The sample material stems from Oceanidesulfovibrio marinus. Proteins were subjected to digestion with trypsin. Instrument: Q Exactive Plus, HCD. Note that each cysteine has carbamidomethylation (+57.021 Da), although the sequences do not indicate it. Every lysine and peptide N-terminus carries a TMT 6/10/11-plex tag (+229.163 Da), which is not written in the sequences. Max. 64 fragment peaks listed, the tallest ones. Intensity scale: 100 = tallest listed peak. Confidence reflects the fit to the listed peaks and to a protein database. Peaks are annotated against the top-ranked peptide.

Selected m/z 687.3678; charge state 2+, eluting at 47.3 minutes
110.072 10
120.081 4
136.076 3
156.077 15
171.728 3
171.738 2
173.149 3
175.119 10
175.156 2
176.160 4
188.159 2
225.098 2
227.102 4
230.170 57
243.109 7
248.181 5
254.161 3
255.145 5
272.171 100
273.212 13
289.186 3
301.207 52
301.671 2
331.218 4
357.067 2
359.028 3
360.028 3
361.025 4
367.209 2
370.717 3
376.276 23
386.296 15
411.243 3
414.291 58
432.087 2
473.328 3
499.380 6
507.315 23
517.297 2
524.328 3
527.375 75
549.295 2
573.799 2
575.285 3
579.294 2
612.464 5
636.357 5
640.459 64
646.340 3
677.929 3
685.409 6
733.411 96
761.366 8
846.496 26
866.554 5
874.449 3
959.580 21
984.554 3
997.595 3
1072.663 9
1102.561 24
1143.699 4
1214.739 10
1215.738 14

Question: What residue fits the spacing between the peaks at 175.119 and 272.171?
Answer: The difference is 97.052, which corresponds to proline (P), residue mass 97.053.

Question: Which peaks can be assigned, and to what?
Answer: {"175.119": "y1", "272.171": "y2", "331.218": "b1", "517.297": "b2", "646.340": "b3", "761.366": "b4", "874.449": "b5", "1102.561": "b7", "254.161": "y2-H2O", "255.145": "y2-NH3", "230.170": "whole tag"}

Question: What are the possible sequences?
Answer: TWEDLLDPR [99%]

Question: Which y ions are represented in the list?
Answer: y1 and y2.

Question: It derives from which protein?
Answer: ABC transporter substrate-binding protein (E8L03_11720, A0ABX6NG55), residues 159 to 167 (shared; other genes: 1).

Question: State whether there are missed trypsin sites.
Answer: Count: 0.

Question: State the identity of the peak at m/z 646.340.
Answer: m/z 646.340 is due to b3, that is, the first 3 residues (TWE), charge 1+.